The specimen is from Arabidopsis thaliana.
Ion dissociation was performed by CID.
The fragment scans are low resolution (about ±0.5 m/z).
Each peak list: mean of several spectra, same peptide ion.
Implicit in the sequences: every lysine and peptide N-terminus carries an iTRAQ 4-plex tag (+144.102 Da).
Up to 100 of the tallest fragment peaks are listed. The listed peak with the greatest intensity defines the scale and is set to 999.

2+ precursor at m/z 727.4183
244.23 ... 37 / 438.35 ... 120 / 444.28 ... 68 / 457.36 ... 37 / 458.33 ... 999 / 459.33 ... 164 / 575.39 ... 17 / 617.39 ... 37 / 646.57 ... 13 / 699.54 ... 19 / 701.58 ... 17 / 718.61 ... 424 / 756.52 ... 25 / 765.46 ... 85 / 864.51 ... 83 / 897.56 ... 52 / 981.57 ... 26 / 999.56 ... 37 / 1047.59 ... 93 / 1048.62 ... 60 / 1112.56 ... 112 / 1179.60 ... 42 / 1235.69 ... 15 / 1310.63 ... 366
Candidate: VVDWLASTFK
How sure: 80%
Peak identities: 438.35 [y2], 244.23 [b1], 458.33 [b3], 897.56 [b7-H2O], 999.56 [b8-NH3], 718.61 [prec-H2O++], 459.33 [b3 isotope]